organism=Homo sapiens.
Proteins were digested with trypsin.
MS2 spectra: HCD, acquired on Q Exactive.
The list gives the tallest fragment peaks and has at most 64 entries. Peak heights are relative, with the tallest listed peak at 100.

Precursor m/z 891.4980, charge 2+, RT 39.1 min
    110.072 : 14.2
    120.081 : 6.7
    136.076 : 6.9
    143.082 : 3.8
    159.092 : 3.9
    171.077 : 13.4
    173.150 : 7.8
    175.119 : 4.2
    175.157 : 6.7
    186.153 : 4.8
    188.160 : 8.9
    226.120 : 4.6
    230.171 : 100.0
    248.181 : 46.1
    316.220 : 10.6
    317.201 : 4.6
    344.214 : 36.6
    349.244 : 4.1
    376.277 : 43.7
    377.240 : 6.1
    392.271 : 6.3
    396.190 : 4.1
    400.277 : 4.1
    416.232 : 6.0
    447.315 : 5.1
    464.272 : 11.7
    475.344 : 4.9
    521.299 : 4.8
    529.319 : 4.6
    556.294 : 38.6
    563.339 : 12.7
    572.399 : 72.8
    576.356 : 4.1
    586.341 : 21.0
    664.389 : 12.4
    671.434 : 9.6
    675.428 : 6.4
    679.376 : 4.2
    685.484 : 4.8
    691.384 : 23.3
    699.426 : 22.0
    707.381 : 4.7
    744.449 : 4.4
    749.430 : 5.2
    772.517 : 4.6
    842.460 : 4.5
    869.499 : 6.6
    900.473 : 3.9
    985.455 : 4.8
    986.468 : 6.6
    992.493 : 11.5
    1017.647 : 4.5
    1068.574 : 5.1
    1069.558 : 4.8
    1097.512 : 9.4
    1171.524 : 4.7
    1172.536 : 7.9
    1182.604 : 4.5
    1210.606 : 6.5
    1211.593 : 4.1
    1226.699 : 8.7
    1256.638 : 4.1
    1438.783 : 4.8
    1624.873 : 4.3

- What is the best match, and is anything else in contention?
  {"[+229.1629]-NPN[+0.9840]GYSFSIPVK[+229.1629]": "very strong, 98%"}

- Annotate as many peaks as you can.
  230.171  cleaved tag
572.399  y3
376.277  y1
556.294  b3
344.214  b1
316.220  a1
1097.512  b8
1226.699  y9
136.076  Imm-Y
120.081  Imm-F
1210.606  b9
475.344  y2
1438.783  y11
685.484  y4
772.517  y5
1182.604  a9

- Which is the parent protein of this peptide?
  Apolipoprotein B-100 (APOB, P04114), residues 3713 to 3724.

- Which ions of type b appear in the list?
  b1, b3, b8 and b9.

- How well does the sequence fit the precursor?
  The mass error is +2.8 ppm, as the calculated m/z is 891.4955.